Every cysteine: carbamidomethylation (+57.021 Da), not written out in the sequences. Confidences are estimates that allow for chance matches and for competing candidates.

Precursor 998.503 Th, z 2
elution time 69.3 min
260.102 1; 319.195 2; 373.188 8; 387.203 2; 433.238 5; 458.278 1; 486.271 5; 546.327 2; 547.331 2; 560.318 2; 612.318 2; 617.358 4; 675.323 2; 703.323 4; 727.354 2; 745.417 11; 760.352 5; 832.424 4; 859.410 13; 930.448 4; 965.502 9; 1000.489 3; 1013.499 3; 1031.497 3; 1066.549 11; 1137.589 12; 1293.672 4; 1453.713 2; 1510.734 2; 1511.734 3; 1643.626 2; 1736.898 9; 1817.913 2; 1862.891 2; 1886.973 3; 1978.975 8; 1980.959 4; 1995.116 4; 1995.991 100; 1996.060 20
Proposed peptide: VCLLGCGVATGYGAALNTAK
Assignment confidence: 99%
Competing matches: none
Mods: only the fixed ones; Theoretical neutral mass: 1994.9918 Da; Intensity explained: 78%; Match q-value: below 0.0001; Neutral mass: 1994.991 Da; Residues whose order the peaks leave open: V1-C2, G11-Y12, G13-A14, T18-K20
Fragment matches: 260.10 is b2, 319.20 is y3, 373.19 is b3, 387.20 is internal CLL, 433.24 is y4, 458.28 is a4, 486.27 is b4, 546.33 is y5, 617.36 is y6, 703.32 is b6, 727.35 is y15++, 745.42 is y8, 760.35 is b7, 859.41 is b8, 930.45 is b9, 965.50 is y10, 1031.50 is b10, 1066.55 is y11, 1137.59 is y12, 1293.67 is y14, 1453.71 is y15, 1510.73 is y16, 1736.90 is y18, 1995.99 is precursor

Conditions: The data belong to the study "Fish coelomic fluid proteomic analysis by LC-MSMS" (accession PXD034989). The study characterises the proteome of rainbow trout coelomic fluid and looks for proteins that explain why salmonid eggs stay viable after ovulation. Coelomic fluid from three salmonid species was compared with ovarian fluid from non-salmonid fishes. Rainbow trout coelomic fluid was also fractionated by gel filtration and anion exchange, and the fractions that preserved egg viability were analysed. Protease: trypsin. Instrument | timsTOF Pro.